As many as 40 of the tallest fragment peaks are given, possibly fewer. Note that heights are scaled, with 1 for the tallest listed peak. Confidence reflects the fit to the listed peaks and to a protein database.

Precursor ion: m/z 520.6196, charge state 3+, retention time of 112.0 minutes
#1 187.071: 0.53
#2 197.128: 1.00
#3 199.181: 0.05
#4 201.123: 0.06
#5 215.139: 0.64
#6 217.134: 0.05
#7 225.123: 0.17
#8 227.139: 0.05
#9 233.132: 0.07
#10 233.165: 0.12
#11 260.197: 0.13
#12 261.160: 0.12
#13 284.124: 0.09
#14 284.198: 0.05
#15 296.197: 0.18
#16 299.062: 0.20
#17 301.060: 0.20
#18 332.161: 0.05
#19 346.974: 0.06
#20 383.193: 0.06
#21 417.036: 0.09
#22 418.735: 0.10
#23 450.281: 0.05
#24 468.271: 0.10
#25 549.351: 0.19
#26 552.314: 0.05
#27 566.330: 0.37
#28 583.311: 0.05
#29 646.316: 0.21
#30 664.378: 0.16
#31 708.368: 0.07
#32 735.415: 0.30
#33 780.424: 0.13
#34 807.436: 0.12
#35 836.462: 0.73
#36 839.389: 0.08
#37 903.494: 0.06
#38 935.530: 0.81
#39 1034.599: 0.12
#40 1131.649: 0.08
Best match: EIGEPVVTADVFRK, probability 99%
Chemical formula: C70H114N18O22 | Mass error: +0.9 ppm | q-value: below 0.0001 | Observed mass: 1558.837 Da | Stretches of unproven order: E1-E4, F12-K14
Peaks accounted for:
187.071,internal GE
197.128,internal PV
201.123,internal VT
215.139,a2
217.134,y3-17^2
225.123,b2-18
284.124,internal GEP
296.197,internal PVV
383.193,internal GEPV
418.735,y7^2
450.281,y3
468.271,y8^2
549.351,y4
566.330,y10^2
583.311,internal PVVTAD
664.378,y5
735.415,y6
780.424,p^2
836.462,y7
935.530,y8
1034.599,y9
1131.649,y10

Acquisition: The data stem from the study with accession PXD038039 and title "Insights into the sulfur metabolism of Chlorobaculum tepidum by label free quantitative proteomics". The sample originates from Chlorobaculum tepidum TLS. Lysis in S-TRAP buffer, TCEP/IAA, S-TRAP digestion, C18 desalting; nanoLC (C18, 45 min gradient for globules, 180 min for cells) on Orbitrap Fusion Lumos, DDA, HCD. Recorded for this sample: material: whole cell lysate; time: 40 hours post incubation. The sample was digested using trypsin. Peptide fragmentation: HCD.